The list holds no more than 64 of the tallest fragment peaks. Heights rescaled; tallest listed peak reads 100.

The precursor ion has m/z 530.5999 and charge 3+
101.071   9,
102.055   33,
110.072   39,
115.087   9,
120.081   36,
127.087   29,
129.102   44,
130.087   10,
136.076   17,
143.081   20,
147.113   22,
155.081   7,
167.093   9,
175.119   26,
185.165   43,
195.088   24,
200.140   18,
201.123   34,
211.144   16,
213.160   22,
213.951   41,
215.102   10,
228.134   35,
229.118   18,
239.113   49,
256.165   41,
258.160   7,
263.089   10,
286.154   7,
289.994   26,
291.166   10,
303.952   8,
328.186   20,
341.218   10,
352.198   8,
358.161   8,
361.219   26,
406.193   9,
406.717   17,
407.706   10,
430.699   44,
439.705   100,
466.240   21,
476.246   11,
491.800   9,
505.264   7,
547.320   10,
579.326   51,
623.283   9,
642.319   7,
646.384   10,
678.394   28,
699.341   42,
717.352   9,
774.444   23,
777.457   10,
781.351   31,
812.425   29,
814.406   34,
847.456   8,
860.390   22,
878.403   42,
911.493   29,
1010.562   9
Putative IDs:
1) AALVDLEPGTM[Oxidation]DSVR (very strong, 99%)
Modified residues: oxidation on M11 | Formula: C66H112N18O25S | Calculated monoisotopic mass: 1588.7767 Da | Error: +0.8 ppm | Matched intensity: 34% | Cleavages seen: 8 of 14 | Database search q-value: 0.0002 | Organism: Mus musculus | Precursor neutral mass: 1588.778 Da
Peak annotations:
y1	175.119
y3	361.219
y4	476.246
y5	623.283
y7	781.351
y8	878.403
y8 2+	439.705
b2	143.081
b3	256.165
y7-CH4SO	717.352
y8-CH4SO	814.406
y8-H2O	860.390
y8-CH4SO 2+	407.706
y8-H2O 2+	430.699
a2	115.087
int. LVD	328.186
int. DLE	358.161
E immonium	102.055

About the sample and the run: This sample is of Mus musculus origin. The study seeks RNA-binding proteins that prefer m6A-modified RNA, using a biotinylated RNA bait from a known m6A site in the Dlg4 (PSD-95) mRNA 3'-UTR. Lysates of a mouse hippocampal cell line were pulled down with m6A-RNA, unmodified A-RNA or no RNA, and the eluates were compared by proteomics. Recorded for this sample: strain: mHippoE-2; material: hippocampal cell line lysate; extract: RNA pulldown, streptavidin-agarose, biotin elution. Protease: trypsin. Instrument used: Q Exactive HF.